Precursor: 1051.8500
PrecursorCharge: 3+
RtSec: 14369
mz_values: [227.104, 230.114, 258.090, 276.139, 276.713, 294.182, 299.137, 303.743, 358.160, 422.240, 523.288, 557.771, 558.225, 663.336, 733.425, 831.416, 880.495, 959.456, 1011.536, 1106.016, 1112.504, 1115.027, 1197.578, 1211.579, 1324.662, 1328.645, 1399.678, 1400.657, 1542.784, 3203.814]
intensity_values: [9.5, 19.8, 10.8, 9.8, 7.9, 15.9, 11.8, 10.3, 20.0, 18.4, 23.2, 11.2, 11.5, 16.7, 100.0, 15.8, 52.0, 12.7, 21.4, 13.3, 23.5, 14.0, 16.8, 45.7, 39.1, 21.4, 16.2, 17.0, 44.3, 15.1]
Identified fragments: 294.182 (y2) | 422.240 (y3) | 523.288 (y4) | 733.425 (y6) | 880.495 (y7) | 1011.536 (y8) | 1328.645 (y11) | 1399.678 (y12) | 1112.504 (b10) | 1211.579 (b11) | 1324.662 (b12) | 230.114 (int(TQ)) | 358.160 (int(IDE))
Best match: VIDELSSC(cam)HAVLSTQ(deam)LADAMMFPITQFK
Assignment confidence: toss-up, 50%
Other possibilities: VIDELSSC(cam)HAVLSTQLADAMMFPITQFK isolated at M+1 (toss-up, 40%)
A deamidated peptide is hard to tell from a heavier isotope of the unmodified one.
Protein: DCC-interacting protein 13-alpha (APPL1, Q9UKG1)
Protein positions: 92-119
Observed mass: 3152.528 Da

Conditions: The sample was sourced from Homo sapiens. The sample: material: colon mucosa biopsy (sigmoid); clinical group: healthy control; method: nanoLC C18, Q Exactive Plus, positive DDA, label-free. Proteolytic enzyme: trypsin. For these spectra the fragmentation method was HCD.